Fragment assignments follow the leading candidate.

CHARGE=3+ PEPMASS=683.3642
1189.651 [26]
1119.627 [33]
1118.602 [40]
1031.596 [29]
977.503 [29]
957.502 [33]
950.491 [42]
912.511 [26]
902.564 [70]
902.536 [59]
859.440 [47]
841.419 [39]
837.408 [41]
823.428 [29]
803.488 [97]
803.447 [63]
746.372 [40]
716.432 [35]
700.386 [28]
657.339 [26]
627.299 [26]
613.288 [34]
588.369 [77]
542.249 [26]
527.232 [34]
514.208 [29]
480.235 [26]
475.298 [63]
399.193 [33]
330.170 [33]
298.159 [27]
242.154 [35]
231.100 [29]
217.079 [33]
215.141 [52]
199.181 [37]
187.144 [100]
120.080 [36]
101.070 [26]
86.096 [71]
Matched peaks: imm. L/I = 86.10, imm. Q = 101.07, a2 = 187.14, b2 = 215.14, internal TE = 231.10, b3 = 330.17, b4-H2O = 399.19, y5 = 588.37, y6 = 716.43, y7 = 803.45, b8-H2O = 841.42, b8 = 859.44, y8 = 902.54, y10 = 1118.60, y11 = 1189.65
ID: TLDSVTELASEVSQLNTIK
Estimated confidence: 90%
Chemical formula: C87H150N22O34
Theoretical neutral mass: 2047.0685 Da
Precursor error: +1.1 ppm
Matched intensity: 44%
Backbone bonds with an ion: 8 of 18
From protein: Thyroid receptor-interacting protein 11 (TRIP11, Q15643)
Position in protein: 887-905
Species: Homo sapiens
Observed mass: 2047.071 Da
Order not fixed by the main ion series: T1-L2, S4-L8, S10-E11, L15-K19

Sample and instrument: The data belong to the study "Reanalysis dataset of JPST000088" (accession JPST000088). Taxonomy: Homo sapiens. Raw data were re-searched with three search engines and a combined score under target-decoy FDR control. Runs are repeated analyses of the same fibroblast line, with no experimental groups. Enzyme: trypsin. Mass spectrometer used: TripleTOF 5600.